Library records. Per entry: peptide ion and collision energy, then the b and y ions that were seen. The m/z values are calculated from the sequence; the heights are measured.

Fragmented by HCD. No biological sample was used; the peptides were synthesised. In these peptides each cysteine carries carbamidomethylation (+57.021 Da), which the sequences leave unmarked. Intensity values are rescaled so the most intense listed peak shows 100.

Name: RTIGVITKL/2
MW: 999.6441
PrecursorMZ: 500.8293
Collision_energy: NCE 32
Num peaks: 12
132.102 10 y1
258.156 1 b2
260.197 35 y2
320.711 2 b6 2+
361.245 17 y3
371.240 14 b3
428.262 7 b4
435.282 2 b8 2+
474.329 3 y4
527.330 60 b5
640.414 100 b6
741.462 85 b7

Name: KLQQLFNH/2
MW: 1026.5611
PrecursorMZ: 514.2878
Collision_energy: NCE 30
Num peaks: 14
156.077 100 y1
242.186 15 b2
270.120 38 y2
393.698 4 y6 2+
417.188 29 y3
450.240 2 y7 2+
498.303 6 b4
530.272 21 y4
611.388 10 b5
658.331 17 y5
758.456 15 b6
786.389 27 y6
872.499 27 b7
899.473 33 y7

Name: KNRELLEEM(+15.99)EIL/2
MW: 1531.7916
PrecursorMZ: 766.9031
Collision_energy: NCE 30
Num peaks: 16
132.102 4 y1
245.186 11 y2
399.246 3 b3
442.253 4 b7 2+
506.775 12 b8 2+
521.264 2 y4
528.289 4 b4
580.292 28 b9 2+
641.373 13 b5
644.814 100 b10 2+
701.356 36 b11 2+
754.457 18 b6
883.500 19 b7
1012.542 12 b8
1159.578 5 b9
1288.620 8 b10

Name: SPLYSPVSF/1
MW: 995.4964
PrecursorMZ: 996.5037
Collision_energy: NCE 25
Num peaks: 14
185.092 5 b2
253.118 7 y2
298.176 20 b3
352.187 2 y3
449.239 100 y4
461.239 29 b4
536.271 58 y5
548.271 85 b5
645.324 6 b6
699.335 13 y6
744.393 36 b7
812.419 2 y7
831.425 21 b8
909.472 4 y8

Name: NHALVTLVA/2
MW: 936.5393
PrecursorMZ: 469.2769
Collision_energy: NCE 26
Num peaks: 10
189.123 52 y2
252.109 9 b2
318.677 7 b6 2+
323.146 14 b3
375.219 9 b7 2+
436.230 22 b4
535.299 35 b5
636.346 96 b6
749.430 100 b7
848.499 6 b8

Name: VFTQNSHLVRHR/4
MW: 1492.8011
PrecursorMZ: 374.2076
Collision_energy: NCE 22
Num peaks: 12
175.119 7 y1
247.144 8 b2
284.177 1 y4 2+
340.719 3 y5 2+
382.879 7 y9 3+
409.249 6 y6 2+
416.562 100 y10 3+
452.765 10 y7 2+
465.585 74 y11 3+
509.786 69 y8 2+
573.816 55 y9 2+
624.339 25 y10 2+

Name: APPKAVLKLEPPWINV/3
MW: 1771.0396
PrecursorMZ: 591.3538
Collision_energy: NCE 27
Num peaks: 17
118.086 9 y1
169.097 11 b2
232.129 41 y2
345.213 4 y3
394.245 2 b4
465.282 2 b5
524.332 13 b10 2+
564.350 4 b6
572.858 10 b11 2+
621.384 9 b12 2+
677.434 5 b7
714.424 100 b13 2+
725.398 7 y6
770.966 64 b14 2+
827.988 21 b15 2+
918.614 2 b9
1047.656 5 b10

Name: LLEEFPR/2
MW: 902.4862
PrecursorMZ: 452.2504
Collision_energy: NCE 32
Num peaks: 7
175.119 5 y1
227.175 14 b2
272.172 12 y2
419.240 20 y3
548.283 27 y4
677.325 100 y5
790.409 28 y6

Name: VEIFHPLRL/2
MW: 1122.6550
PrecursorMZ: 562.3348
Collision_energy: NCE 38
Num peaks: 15
132.102 1 y1
229.118 64 b2
249.674 1 y4 2+
288.203 6 y2
318.203 15 y5 2+
342.202 10 b3
391.737 5 y6 2+
401.287 3 y3
448.279 2 y7 2+
498.340 100 y4
512.801 2 y8 2+
635.399 43 y5
782.467 55 y6
895.551 26 y7
1024.594 9 y8

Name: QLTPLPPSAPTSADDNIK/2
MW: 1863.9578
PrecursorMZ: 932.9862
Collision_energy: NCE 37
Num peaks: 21
147.113 19 y1
242.150 52 b2
260.197 7 y2
343.198 41 b3
374.240 12 y3
440.250 3 b4
480.735 6 y9 2+
489.267 17 y4
604.294 11 y5
608.296 17 y12 2+
656.823 89 y13 2+
675.331 11 y6
762.363 16 y7
863.411 6 y8
960.463 79 y9
1031.500 21 y10
1118.532 25 y11
1215.585 49 y12
1312.638 100 y13
1425.722 2 y14
1522.775 6 y15

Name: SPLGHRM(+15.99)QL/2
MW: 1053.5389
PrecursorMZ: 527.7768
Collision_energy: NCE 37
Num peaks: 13
185.092 95 b2
298.176 17 b3
324.682 10 b6 2+
350.682 7 y5 2+
379.192 22 y6 2+
398.200 7 b7 2+
435.734 10 y7 2+
484.261 27 y8 2+
563.297 17 y4
648.358 10 b6
700.356 17 y5
757.377 100 y6
870.461 54 y7

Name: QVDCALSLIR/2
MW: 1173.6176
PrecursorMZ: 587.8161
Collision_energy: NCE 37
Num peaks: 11
175.119 44 y1
228.134 7 b2
288.203 11 y2
343.161 11 b3
401.287 14 y3
488.319 58 y4
601.403 61 y5
672.440 51 y6
832.471 48 y7
947.498 100 y8
1046.566 11 y9

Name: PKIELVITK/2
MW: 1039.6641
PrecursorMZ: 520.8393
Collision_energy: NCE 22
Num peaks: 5
226.155 62 b2
339.239 12 b3
472.313 25 y8 2+
702.440 25 y6
815.524 100 y7

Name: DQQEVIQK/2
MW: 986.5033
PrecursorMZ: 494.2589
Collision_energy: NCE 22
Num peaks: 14
147.113 28 y1
244.093 72 b2
275.171 21 y2
372.151 12 b3
372.716 7 y6 2+
388.255 24 y3
436.745 14 y7 2+
487.324 17 y4
501.194 8 b4
600.262 13 b5
616.366 31 y5
713.346 14 b6
744.425 100 y6
841.405 11 b7